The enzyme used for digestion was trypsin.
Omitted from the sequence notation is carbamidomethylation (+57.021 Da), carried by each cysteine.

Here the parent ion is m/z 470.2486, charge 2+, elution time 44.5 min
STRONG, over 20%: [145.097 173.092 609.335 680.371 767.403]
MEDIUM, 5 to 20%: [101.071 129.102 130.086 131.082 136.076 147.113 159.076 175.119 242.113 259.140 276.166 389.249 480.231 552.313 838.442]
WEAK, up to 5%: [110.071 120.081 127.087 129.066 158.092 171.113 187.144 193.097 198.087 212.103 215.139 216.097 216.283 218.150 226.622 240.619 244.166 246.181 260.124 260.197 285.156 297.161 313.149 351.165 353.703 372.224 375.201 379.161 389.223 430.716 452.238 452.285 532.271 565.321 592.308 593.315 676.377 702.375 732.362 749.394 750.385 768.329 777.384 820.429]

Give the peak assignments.
175.119 -> y1 +R; 276.166 -> y2 +T; 389.249 -> y3 +L; 552.313 -> y4 +Y; 609.335 -> y5 +G; 680.371 -> y6 +A; 767.403 -> y7 +S; 838.442 -> y8 +A; 173.092 -> b2 +TA; 260.124 -> b3 +S; 158.092 -> y1-NH3; 259.140 -> y2-NH3; 372.224 -> y3-NH3; 592.308 -> y5-NH3; 749.394 -> y7-H2O; 375.201 -> y7-H2O++; 820.429 -> y8-H2O; 242.113 -> b3-H2O; 313.149 -> b4-H2O; 145.097 -> a2; 101.071 -> int AG-CO; 129.066 -> int AG; 131.082 -> int AS-CO; 159.076 -> int AS; 187.144 -> int LT-CO; 198.087 -> int SAG-H2O; 215.139 -> int LT; 216.097 -> int SAG; 379.161 -> int SAGY; 136.076 -> imm. Y

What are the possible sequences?
1. TASAGYLTR	99%
Probable second peptide in the scan: GREHILAVGQEAK (3+, m/z 469.93): 147.113 -> y1; 218.150 -> y2; 480.231 -> b4; 532.271 -> y5; 593.315 -> b5; 702.375 -> y7